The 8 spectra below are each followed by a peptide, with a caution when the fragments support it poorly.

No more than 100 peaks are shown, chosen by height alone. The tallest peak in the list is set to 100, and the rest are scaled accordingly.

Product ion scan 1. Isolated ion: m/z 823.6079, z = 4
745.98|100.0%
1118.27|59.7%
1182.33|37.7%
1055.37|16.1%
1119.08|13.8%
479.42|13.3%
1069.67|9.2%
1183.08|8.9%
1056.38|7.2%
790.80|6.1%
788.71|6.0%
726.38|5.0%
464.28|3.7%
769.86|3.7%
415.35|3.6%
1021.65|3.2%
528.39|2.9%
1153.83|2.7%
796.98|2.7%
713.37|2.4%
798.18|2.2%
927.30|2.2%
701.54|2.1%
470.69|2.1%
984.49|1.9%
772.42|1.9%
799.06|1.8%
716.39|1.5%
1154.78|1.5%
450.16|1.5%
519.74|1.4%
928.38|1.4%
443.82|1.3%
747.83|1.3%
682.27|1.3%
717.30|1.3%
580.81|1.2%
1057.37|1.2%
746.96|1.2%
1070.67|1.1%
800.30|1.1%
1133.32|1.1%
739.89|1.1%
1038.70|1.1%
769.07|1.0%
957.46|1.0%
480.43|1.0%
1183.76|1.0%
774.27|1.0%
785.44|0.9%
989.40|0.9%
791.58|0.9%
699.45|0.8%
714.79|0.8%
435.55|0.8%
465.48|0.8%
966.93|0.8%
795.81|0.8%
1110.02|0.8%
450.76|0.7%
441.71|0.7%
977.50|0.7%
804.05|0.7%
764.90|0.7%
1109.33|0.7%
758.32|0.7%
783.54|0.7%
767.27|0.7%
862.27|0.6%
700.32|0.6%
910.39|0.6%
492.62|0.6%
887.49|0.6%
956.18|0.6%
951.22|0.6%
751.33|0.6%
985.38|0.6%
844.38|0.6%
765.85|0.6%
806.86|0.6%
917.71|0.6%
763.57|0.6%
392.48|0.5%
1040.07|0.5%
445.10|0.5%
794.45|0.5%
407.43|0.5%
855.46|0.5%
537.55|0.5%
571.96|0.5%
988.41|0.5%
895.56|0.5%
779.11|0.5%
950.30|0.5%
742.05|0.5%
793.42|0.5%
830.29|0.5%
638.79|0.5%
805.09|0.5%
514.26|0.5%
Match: KFS(ph)EQNIGAPPSYEEAVSDSRS(ph)PVYSER with an M+2 precursor
Posterior probability: 50%
Alternative assignments: KFS(ph)EQNIGAPPSYEEAVSDSRSPVYS(ph)ER with an M+2 precursor [20%]; KFS(ph)EQNIGAPPSYEEAVSDS(ph)RSPVYSER with an M+2 precursor [10%]
Peak assignments (first sequence): b7-H3PO4++ at 415.35, b7++ at 464.28, b9-H3PO4++ at 479.42, b13-H3PO4++ at 701.54, y19+++ at 745.98, b7 at 927.30, b7 13C at 928.38, b9 at 1055.37, y18++ at 1069.67, y19++ at 1118.27, y20++ at 1153.83, y21++ at 1182.33

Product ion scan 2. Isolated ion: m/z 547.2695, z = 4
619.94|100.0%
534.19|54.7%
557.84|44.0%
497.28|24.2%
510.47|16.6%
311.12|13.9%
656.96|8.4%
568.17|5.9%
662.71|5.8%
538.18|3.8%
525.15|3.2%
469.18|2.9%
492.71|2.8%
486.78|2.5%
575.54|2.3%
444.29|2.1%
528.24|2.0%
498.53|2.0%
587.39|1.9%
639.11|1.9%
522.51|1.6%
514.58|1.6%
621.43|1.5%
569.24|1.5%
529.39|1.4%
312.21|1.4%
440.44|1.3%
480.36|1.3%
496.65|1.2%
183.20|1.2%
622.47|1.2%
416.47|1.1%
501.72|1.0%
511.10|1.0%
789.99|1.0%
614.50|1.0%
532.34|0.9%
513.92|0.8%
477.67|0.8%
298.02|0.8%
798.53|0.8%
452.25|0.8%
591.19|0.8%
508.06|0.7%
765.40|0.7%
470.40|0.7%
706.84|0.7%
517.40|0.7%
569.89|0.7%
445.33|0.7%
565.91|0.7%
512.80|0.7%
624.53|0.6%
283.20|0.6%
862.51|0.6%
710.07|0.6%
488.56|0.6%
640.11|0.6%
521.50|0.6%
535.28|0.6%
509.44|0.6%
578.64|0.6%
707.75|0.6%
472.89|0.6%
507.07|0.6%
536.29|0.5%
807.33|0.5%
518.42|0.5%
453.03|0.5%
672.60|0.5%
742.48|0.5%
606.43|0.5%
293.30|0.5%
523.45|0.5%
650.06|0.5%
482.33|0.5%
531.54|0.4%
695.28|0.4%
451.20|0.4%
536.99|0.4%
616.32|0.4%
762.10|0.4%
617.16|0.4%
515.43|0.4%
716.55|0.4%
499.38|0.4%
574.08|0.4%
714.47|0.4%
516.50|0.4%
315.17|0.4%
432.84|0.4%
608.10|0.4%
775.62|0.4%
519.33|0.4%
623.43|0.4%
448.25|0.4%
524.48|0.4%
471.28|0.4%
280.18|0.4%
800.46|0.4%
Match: EAQWAAAQRT(ph)LHGLQPAEK with an M+1 precursor
Posterior probability: 99%
Alternative assignments: none found
Calculated mass: 2184.0477 Da | Matched intensity: 78% | Cleavages seen: 7 of 18 | Residues the ladder does not order: E1-A2, Q8-Q15, P16-K19
Peak assignments: b3-H2O at 311.12, y4 at 444.29, y4 13C at 445.33, y12+++ at 486.78, b4-H2O or y9++ at 497.28, y13+++ at 510.47, y15-H3PO4+++ at 525.15, y14+++ at 534.19, y10-H3PO4++ at 538.18, y15+++ at 557.84, b5-H2O at 568.17, b5-H2O 13C at 569.24, y16+++ at 619.94, y17+++ at 662.71

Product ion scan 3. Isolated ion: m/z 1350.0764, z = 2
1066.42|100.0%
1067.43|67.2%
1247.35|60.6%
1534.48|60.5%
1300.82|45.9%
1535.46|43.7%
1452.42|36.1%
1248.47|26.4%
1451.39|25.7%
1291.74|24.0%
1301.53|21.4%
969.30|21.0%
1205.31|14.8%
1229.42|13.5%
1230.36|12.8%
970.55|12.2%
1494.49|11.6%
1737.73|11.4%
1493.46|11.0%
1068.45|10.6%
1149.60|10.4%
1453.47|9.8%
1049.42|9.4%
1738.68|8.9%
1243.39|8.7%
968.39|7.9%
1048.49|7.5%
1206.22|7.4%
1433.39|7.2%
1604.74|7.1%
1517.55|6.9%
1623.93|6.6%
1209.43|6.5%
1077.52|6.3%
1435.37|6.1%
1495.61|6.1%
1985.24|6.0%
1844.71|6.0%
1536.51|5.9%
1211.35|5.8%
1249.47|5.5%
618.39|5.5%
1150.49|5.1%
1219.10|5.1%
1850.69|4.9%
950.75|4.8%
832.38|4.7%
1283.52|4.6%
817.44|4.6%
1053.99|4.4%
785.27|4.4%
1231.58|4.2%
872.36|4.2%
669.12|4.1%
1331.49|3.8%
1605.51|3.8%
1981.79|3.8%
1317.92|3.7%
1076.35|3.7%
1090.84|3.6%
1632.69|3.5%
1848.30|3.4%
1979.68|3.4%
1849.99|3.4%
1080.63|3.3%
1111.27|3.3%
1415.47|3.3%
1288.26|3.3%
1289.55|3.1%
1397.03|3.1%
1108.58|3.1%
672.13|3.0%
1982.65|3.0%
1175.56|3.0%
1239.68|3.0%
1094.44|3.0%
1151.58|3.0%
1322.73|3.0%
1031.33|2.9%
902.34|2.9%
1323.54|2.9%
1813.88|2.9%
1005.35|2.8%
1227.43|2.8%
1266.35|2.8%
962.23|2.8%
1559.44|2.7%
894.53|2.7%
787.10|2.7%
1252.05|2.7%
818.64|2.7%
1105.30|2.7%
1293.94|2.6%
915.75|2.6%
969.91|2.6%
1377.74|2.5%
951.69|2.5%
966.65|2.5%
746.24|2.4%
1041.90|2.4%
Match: FEELEAIEDEFVT(ph)PPSS(ph)PTSSVK with an M+1 precursor
Posterior probability: 80%
Alternative assignments: FEELEAIEDEFVT(ph)PPS(ph)SPTSSVK with an M+1 precursor [5%]
Peak assignments (first sequence): y6 at 618.39, y7 at 785.27, b7 at 832.38, y8 at 872.36, y10-H3PO4 at 968.39, y9 at 969.30, y10-NH3 at 1049.42, y10 at 1066.42, y10 13C at 1067.43, b9 at 1076.35, y11-H3PO4 at 1149.60, y11-H3PO4 13C at 1150.49, b10 at 1205.31, b10 13C at 1206.22, y11-H2O at 1229.42, y11-H2O 13C at 1230.36, y11 at 1247.35, prec-H3PO4++ at 1300.82, b12 at 1451.39, y13 at 1493.46, y13 13C at 1494.49, b13-H3PO4 at 1534.48, b13-H3PO4 13C at 1535.46, b13 at 1632.69, y15 at 1737.73, y15 13C at 1738.68, y17 at 1979.68

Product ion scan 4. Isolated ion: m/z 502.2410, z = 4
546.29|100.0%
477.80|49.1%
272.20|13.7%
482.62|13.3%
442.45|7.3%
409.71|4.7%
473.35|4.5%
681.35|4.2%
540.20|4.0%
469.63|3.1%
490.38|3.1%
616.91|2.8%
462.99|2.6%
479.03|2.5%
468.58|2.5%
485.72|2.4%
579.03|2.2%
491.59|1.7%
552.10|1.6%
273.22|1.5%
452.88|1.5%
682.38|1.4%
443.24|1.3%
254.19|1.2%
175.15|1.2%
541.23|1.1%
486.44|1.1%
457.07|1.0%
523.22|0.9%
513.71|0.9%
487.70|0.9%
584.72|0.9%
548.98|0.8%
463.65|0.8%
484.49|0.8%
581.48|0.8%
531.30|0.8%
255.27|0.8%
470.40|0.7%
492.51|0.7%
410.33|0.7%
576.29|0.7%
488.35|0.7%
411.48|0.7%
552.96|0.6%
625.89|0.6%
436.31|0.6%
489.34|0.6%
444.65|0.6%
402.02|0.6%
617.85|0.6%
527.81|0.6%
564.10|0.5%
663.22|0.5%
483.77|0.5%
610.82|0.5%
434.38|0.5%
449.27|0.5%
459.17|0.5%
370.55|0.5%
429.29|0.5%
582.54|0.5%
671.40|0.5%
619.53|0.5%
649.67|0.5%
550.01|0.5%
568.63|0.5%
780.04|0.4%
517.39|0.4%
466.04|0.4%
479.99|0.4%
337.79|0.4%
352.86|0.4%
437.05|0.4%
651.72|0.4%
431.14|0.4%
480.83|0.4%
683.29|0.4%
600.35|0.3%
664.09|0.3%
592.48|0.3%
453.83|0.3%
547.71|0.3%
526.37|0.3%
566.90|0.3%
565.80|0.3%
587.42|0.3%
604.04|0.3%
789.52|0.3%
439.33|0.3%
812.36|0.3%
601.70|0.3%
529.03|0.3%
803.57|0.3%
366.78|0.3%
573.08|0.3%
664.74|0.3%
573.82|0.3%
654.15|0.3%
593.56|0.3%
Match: RPQPSDSERPRPYS(ph)PR with an M+1 precursor
Posterior probability: 70%
Alternative assignments: RPQPSDS(ph)ERPRPYSPR with an M+1 precursor [10%]
Peak assignments (first sequence): y2 at 272.20, y10+++ at 442.45, prec-H3PO4++++ at 477.80

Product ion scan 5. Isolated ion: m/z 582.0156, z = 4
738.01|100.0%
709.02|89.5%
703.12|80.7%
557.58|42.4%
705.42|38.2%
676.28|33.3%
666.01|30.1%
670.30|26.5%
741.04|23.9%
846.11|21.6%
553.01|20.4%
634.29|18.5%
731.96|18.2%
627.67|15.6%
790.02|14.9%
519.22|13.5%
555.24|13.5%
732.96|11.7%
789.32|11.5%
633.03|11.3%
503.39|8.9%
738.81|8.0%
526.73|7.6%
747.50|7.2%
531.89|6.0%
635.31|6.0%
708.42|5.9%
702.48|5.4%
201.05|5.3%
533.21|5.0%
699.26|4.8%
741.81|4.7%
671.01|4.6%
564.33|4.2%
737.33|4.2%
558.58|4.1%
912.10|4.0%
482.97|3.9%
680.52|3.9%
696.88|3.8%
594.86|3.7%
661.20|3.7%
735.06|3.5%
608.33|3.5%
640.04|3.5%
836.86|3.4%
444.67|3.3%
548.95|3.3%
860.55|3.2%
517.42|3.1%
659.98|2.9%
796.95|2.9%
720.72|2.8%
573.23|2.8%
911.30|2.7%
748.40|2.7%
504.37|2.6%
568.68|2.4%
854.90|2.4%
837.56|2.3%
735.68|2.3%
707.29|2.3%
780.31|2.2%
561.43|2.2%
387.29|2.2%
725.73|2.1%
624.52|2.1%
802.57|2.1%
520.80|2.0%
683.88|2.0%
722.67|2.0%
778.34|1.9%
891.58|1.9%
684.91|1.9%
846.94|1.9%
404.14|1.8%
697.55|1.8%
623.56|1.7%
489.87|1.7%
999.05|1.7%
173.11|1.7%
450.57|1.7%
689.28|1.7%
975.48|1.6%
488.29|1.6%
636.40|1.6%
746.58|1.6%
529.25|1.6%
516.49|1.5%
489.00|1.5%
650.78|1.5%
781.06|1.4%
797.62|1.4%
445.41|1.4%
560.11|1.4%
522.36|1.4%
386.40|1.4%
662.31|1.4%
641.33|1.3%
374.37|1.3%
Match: LSEDTGS(ph)PHHHADILMVQEK with an M+1 precursor
Posterior probability: 75%
Alternative assignments: LSEDT(ph)GSPHHHADILMVQEK with an M+1 precursor [20%]
Peak assignments (first sequence): b2 at 201.05, y3-NH3 at 387.29, y4 at 503.39, y4 13C at 504.37, y13+++ at 519.22, prec-H3PO4++++ at 557.58, y16+++ at 627.67, y5 at 634.29, y5 13C at 635.31, y17+++ at 666.01, y18-H3PO4+++ at 676.28, y19-H3PO4+++ at 705.42, y18+++ at 709.02, y19+++ at 738.01, y6 at 747.50, y6 13C at 748.40, b14++ at 789.32, b15-H3PO4++ at 796.95, b15++ at 846.11, y7 at 860.55

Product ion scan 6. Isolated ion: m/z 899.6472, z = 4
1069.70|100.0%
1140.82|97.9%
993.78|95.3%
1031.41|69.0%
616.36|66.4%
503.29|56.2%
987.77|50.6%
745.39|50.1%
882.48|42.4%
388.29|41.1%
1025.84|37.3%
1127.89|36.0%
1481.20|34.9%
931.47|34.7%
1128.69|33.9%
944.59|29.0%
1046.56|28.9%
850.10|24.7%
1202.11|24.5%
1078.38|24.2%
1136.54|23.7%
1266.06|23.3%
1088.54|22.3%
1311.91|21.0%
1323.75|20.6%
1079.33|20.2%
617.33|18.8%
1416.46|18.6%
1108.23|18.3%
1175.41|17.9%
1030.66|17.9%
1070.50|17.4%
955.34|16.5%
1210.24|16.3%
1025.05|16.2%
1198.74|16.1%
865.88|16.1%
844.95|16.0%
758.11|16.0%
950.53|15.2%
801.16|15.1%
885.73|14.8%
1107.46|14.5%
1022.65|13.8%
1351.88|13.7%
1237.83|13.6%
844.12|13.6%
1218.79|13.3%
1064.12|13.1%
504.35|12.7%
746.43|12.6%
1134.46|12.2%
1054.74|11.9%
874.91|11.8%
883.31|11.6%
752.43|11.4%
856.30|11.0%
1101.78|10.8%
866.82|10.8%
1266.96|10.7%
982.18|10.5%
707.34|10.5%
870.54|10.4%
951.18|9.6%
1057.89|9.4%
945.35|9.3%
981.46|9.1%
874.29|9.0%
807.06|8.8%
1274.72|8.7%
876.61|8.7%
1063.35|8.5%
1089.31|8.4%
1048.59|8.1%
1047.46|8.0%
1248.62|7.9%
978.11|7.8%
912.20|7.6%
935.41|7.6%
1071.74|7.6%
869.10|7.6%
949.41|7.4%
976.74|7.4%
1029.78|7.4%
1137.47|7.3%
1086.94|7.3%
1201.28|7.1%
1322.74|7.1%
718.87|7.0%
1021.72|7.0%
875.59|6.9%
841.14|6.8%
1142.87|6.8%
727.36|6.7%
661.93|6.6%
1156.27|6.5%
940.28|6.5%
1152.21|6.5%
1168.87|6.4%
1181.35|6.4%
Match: QSSMAPEKIPEPS(ph)VHSEEEVFEDGEEIDGGVR with an M+2 precursor
Posterior probability: 65%
Alternative assignments: QSSMAPEKIPEPSVHS(ph)EEEVFEDGEEIDGGVR with an M+2 precursor [15%]; QSS(ph)MAPEKIPEPSVHSEEEVFEDGEEIDGGVR with an M+2 precursor [10%]; QS(ph)SMAPEKIPEPSVHSEEEVFEDGEEIDGGVR with an M+2 precursor [10%]
Peak assignments (first sequence): y4 at 388.29, y5 at 503.29, y5 13C at 504.35, y6 at 616.36, y6 13C at 617.33, y12++ at 661.93, y7-H2O at 727.36, y7 at 745.39, y7 13C at 746.43, b15++ or b22+++ at 850.10, y9 at 931.47, b26+++ at 993.78, b18++ at 1022.65, b27+++ at 1031.41, y10 at 1046.56, y10 13C at 1047.46, b10 or b28+++ at 1069.70, b19++ at 1086.94, b20++ at 1136.54, b31+++ at 1140.82, y11 at 1175.41, y21++ or b11 at 1198.74, b21++ at 1210.24, b22++ at 1274.72, b24-H3PO4++ or y23++ at 1311.91, y12 at 1322.74

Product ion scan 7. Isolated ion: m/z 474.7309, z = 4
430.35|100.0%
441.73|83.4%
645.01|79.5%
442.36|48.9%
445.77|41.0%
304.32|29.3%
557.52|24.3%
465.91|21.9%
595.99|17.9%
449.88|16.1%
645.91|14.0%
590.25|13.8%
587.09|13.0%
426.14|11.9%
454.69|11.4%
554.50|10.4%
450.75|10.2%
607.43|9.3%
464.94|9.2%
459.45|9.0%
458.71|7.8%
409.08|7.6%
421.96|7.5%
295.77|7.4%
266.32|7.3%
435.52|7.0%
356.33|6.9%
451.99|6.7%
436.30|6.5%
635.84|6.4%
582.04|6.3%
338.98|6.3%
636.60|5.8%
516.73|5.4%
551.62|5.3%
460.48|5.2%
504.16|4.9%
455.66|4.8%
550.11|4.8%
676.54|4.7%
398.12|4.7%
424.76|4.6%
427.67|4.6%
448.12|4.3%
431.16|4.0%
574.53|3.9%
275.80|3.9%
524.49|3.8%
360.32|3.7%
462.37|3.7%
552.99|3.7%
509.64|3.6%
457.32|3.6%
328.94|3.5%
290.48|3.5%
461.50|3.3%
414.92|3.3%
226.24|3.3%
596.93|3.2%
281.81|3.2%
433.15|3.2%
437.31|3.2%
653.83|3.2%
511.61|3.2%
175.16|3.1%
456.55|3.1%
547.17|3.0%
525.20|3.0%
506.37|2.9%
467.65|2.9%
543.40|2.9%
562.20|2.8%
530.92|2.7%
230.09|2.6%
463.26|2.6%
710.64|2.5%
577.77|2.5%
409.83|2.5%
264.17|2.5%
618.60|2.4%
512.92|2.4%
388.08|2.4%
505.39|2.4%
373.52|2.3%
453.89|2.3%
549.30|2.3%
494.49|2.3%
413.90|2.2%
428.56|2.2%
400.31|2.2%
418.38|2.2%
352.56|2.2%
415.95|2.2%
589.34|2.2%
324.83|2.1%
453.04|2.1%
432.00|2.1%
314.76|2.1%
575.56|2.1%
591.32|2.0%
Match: KPHLMPSS(ph)PEHVDGKR with an M+1 precursor
Posterior probability: 50%
Alternative assignments: KPHLMPS(ph)SPEHVDGKR with an M+1 precursor [20%]
Peak assignments (first sequence): y1 at 175.16, b2 at 226.24, b5++ at 304.32, y3 at 360.32, y11+++ at 430.35, y14+++ at 557.52, b5-NH3 at 590.25, b5-NH3 13C at 591.32, y11-H3PO4++ or y10++ at 595.99, b5 at 607.43, y11++ at 645.01

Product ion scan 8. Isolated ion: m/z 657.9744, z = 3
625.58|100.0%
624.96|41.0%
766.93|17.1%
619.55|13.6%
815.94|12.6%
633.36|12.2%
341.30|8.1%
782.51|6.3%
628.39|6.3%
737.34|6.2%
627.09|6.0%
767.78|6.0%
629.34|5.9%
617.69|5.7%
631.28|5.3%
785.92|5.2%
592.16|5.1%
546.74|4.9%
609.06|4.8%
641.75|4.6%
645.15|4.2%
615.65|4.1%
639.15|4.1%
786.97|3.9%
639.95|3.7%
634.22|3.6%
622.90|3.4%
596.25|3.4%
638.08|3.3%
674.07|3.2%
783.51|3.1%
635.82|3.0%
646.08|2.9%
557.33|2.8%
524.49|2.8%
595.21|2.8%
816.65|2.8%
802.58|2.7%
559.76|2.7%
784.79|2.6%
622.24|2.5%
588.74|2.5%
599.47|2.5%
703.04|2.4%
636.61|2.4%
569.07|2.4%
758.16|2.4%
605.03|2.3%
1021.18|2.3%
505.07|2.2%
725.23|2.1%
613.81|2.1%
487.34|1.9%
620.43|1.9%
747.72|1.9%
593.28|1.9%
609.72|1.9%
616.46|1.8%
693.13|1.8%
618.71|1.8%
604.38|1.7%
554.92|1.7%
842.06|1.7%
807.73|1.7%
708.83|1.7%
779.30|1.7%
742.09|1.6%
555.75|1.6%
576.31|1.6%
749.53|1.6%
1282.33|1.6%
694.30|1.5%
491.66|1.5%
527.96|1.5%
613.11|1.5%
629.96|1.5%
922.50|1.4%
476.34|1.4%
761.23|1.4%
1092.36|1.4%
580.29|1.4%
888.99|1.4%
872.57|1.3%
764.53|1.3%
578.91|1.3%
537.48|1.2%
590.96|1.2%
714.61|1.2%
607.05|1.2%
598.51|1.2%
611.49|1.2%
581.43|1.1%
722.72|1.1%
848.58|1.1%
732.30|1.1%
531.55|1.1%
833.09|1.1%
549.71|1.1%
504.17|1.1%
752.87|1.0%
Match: GNNDRPKPAGEAS(ph)QQPPK with an M+1 precursor
Posterior probability: 99%
Alternative assignments: none found
Calculated mass: 1969.9007 Da | Matched intensity: 22% | Cleavages seen: 4 of 17 | Residues the ladder does not order: G1-D4, P6-K7, P8-Q15, P16-K18
Peak assignments: y3 at 341.30, b5 at 557.33, prec-H3PO4+++ at 624.96, b14-H3PO4++ at 703.04, b15-H3PO4++ at 766.93, b7 at 782.51, b7 13C at 783.51, y14++ at 785.92, b15++ at 815.94

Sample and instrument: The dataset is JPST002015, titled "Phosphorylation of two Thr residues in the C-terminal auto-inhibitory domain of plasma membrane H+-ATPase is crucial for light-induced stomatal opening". Sample from Arabidopsis thaliana. Guard cell protoplasts stopped with TCA; urea lysis, reduction/alkylation, Lys-C/trypsin digestion, phosphopeptide enrichment by HAMMOC (lactic acid-modified titania); nanoLC-MS/MS on C18, LTQ-Orbitrap, DDA top-10. Proteolytic enzyme: trypsin. Data were collected on LTQ Orbitrap. Fragments were measured at unit resolution, so match them within 0.5 m/z.